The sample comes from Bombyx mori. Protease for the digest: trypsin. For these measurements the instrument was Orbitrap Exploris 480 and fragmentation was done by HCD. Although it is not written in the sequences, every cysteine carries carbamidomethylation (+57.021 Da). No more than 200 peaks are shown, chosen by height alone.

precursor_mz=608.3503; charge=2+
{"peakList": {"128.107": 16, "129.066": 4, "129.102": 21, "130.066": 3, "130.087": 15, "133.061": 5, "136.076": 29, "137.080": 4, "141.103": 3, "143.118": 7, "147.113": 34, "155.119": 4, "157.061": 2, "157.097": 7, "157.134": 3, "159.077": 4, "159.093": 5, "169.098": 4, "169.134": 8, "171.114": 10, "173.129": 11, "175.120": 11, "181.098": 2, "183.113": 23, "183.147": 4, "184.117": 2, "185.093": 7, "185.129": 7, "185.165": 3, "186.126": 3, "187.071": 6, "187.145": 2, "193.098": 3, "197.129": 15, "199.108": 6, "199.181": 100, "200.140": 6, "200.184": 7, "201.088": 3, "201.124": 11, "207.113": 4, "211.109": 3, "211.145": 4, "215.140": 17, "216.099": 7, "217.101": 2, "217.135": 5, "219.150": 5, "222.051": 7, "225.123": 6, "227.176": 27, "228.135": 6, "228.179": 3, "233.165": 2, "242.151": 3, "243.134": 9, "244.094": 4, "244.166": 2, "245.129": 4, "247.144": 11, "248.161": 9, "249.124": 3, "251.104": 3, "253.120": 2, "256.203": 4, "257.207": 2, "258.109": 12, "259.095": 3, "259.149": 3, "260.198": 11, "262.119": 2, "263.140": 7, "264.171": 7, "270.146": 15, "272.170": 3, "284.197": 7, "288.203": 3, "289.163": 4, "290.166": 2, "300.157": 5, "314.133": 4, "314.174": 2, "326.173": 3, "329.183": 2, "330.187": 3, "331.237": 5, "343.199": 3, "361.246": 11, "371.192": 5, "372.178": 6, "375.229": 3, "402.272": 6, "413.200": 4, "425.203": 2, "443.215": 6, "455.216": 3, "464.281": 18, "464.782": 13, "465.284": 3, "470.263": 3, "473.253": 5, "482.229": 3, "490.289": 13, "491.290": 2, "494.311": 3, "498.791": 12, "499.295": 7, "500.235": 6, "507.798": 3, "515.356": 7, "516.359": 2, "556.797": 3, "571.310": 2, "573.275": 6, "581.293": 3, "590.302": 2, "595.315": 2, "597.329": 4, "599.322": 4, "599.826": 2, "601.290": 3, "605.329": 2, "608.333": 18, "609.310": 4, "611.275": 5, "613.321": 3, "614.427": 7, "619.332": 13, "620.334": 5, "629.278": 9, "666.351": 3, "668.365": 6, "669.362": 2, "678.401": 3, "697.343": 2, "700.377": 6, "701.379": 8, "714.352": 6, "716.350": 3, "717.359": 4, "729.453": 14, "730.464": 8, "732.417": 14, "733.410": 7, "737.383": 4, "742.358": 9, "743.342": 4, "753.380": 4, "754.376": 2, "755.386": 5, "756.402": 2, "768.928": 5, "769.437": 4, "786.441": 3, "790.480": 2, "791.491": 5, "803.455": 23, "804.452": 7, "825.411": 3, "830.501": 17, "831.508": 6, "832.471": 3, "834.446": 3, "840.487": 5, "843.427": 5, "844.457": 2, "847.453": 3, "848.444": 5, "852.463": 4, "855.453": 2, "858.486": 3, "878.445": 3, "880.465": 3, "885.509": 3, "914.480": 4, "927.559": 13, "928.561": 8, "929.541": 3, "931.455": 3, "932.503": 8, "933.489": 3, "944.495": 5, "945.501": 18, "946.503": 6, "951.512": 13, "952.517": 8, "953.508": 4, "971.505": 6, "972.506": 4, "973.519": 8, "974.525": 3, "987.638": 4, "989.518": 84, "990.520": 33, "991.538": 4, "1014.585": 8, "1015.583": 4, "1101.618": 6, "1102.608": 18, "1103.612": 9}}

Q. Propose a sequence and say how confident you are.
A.
1. LLGEALEELTK (very likely)

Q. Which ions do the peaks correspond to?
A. y(1)-H2O = 129.102; y(1)-NH3 = 130.087; y(1) = 147.113; a(2) = 199.181; a(2) isotope = 200.184; b(2) = 227.176; b(2) isotope = 228.179; y(2) = 248.161; a(3) = 256.203; internal-GEA = 258.109; b(3) = 284.197; internal-LGE = 300.157; internal-EAL = 314.174; y(3) = 361.246; internal-LGEA = 371.192; internal-LEE = 372.178; internal-EALE = 443.215; y(4) = 490.289; y(4) isotope = 491.290; y(5) = 619.332; y(5) isotope = 620.334; y(6) = 732.417; y(7) = 803.455; y(7) isotope = 804.452; b(8) = 855.453; y(8)-H2O = 914.480; y(8) = 932.503; y(9)-H2O = 971.505; y(9)-H2O isotope = 972.506; y(9) = 989.518; y(9) isotope = 990.520; y(10) = 1102.608; y(10) isotope = 1103.612
Another precursor seems to contribute: LSSPTDVLAAIK/2 at m/z 607.86, with b(2) = 201.124; y(2) = 260.198; y(3) = 331.237; y(4) = 402.272; y(5) = 515.356; b(6) = 601.290; y(6) = 614.427; y(7) = 729.453; y(8) = 830.501; y(9) = 927.559; y(10) = 1014.585; y(11) = 1101.618